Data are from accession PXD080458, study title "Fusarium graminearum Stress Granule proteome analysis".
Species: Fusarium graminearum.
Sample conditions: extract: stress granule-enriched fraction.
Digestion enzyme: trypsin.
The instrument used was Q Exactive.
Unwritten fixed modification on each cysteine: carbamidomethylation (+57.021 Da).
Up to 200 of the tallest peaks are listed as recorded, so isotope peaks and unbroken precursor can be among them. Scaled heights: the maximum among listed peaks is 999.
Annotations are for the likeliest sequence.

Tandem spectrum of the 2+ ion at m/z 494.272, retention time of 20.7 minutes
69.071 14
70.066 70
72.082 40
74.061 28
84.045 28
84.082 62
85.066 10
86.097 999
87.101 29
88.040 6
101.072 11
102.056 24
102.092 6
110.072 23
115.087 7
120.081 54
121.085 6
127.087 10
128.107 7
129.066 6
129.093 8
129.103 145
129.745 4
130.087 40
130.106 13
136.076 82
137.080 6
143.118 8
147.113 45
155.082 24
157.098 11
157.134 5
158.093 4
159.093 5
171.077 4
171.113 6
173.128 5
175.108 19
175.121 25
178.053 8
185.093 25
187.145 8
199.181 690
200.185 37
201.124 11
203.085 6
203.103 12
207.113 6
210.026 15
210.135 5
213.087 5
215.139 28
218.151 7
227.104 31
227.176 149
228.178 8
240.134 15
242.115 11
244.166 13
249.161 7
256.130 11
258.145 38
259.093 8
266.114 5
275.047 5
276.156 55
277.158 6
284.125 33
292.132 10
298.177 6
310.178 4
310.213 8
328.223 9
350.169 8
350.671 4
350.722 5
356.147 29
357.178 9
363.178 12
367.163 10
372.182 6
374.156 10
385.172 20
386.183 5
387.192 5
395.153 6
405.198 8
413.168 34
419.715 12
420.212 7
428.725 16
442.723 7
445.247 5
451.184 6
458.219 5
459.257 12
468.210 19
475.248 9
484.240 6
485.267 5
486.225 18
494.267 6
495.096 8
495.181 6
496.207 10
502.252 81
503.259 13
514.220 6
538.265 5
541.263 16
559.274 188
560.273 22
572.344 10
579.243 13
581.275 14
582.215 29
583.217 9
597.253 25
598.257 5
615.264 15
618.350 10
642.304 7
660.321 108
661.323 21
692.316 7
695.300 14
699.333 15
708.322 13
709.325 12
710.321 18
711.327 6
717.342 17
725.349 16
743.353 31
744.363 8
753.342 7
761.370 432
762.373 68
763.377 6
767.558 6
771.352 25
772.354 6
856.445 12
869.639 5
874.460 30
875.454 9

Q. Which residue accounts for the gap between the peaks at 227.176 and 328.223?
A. They sit 101.047 apart, and that matches threonine (T) (residue mass 101.048).

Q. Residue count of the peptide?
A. 9 residues.

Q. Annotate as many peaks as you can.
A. y1 +K 147.113 | y2 +E 276.156 | y3 +E 405.198 | y4 +P 502.252 | y5 +G 559.274 | y6 +T 660.321 | y7 +T 761.370 | y8 +I 874.460 | b2 +LI 227.176 | b3 +T 328.223 | y1-H2O 129.103 | y1-NH3 130.087 | y2-H2O 258.145 | y3-H2O 387.192 | y4-H2O 484.240 | y5-H2O 541.263 | y7-H2O 743.353 | y7-H2O(2+) 372.182 | y8-H2O 856.445 | y8-H2O(2+) 428.725 | b3-H2O 310.213 | a2 199.181 | precursor-H2O(2+) 485.267 | internal GP-CO 127.087 | internal GP 155.082 | internal TT-CO 175.108 | internal TT-H2O 185.093 | internal IT-CO 187.145 | internal TT 203.103 | internal IT 215.139 | internal PE 227.104 | internal TGP 256.130 | internal EE 259.093 | internal GPE-H2O 266.114 | internal GPE 284.125 | internal PEE 356.147 | internal TTGP 357.178 | internal TGPE 385.172 | internal GPEE 413.168 | imm(P) 70.066 | imm(T) 74.061 | imm(E-H2O) 84.045 | imm(K-NH3) 84.082 | imm(L/I) 86.097 | imm(E) 102.056 | imm(L/I)+i 87.101 | y1-H2O+i 130.106 | a2+i 200.185 | b2+i 228.178 | y2+i 277.158 | y4+i 503.259 | y5+i 560.273 | y6+i 661.323 | y7-H2O+i 744.363 | y7+i 762.373 | y7+2i 763.377

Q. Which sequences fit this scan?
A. LITTGPEEK
Probability: 0.99
Other contenders: nothing close